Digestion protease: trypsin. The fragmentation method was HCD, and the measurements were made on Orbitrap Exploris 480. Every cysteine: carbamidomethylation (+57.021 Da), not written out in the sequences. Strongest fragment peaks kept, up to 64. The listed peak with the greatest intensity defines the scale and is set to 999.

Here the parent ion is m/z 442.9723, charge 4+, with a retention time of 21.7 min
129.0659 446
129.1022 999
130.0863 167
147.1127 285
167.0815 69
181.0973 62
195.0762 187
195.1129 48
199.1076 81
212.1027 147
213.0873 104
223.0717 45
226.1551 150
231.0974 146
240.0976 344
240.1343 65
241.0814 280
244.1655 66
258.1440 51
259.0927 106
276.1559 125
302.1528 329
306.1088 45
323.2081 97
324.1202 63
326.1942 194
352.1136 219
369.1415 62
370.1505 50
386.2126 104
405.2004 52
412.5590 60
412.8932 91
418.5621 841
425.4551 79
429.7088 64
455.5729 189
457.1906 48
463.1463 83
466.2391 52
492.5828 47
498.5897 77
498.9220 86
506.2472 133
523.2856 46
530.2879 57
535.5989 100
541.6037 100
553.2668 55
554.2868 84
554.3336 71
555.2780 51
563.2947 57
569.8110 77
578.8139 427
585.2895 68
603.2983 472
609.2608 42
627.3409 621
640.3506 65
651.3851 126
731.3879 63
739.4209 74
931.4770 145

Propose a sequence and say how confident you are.
EQEEPPKAEKPTEEK (0.99)

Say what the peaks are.
y1 at 147.1127, y2 at 276.1559, y3 at 405.2004, y4 at 506.2472, y5 at 603.2983, y5++ at 302.1528, y6 at 731.3879, y8 at 931.4770, y8++ at 466.2391, y9++ at 530.2879, y10++ at 578.8139, y10+++ at 386.2126, y11++ at 627.3409, y11+++ at 418.5621, y1-H2O at 129.1022, y1-NH3 at 130.0863, y2-H2O at 258.1440, y5-H2O at 585.2895, y10-H2O++ at 569.8110, b2-H2O at 240.0976, b2-NH3 at 241.0814, b3-H2O at 369.1415, int PT-H2O at 181.0973, int PP at 195.1129, int PT at 199.1076, int TE-H2O at 213.0873, int PK at 226.1551, int TE at 231.0974, int EE at 259.0927, int PPK at 323.2081, int PTEE at 457.1906, int PPKAE at 523.2856, int PKAEK at 554.3336, int PPKAEK at 651.3851